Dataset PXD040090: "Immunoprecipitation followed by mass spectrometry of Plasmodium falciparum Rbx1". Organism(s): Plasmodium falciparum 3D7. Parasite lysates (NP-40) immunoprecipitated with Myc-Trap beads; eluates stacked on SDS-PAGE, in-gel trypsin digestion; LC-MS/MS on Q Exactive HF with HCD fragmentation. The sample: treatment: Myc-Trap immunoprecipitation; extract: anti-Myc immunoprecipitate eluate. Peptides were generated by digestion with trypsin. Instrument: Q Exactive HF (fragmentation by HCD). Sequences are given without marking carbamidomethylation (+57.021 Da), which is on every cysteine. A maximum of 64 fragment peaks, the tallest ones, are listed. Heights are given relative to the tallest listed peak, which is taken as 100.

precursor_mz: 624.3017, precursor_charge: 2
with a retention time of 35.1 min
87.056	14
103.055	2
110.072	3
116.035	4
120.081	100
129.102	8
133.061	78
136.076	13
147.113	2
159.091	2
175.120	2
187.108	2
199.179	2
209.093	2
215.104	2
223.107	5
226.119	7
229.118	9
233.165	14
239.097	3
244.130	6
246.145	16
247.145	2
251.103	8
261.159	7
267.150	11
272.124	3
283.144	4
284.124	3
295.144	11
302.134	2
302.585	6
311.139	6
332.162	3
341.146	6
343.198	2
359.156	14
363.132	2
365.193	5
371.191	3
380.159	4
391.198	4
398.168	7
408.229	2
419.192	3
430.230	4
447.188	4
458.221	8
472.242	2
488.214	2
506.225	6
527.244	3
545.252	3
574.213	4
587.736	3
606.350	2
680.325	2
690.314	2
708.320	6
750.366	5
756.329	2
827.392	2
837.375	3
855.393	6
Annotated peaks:
* 133.061 = y1
* 246.145 = y2
* 244.130 = b2
* 359.156 = b3
* 458.221 = b4
* 545.252 = b5
* 708.320 = b6
* 855.393 = b7
* 116.035 = y1-NH3
* 229.118 = y2-NH3
* 226.119 = b2-H2O
* 341.146 = b3-H2O
* 527.244 = b5-H2O
* 690.314 = b6-H2O
* 837.375 = b7-H2O
* 419.192 = b7-H2O++
* 430.230 = a4
* 680.325 = a6
* 827.392 = a7
* 187.108 = int(VS)
* 215.104 = int(DV)
* 223.107 = int(SY-CO)
* 233.165 = int(FL-CO)
* 251.103 = int(SY)
* 261.159 = int(FL)
* 267.150 = int(FF-CO)
* 283.144 = int(YF-CO)
* 284.124 = int(DVS-H2O)
* 295.144 = int(FF)
* 302.134 = int(DVS)
* 311.139 = int(YF)
* 343.198 = int(KDV)
* 380.159 = int(SYF-H2O)
* 398.168 = int(SYF)
* 408.229 = int(FFL)
* 87.056 = imm(N)
* 120.081 = imm(F)
* 136.076 = imm(Y)
Call: DKDVSYFFLN [99%]
PTMs: none; Molecular formula: C59H82N12O18; Calculated monoisotopic mass: 1246.5870 Da; Precursor error: +1.5 ppm; Bonds covered: 8 of 9; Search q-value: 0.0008; Protein match: Serine/threonine protein kinase VPS15, putative (PF3D7_0823000, Q8IB64); Residues: 222-231; Species: Plasmodium falciparum; Precursor neutral mass: 1246.589 Da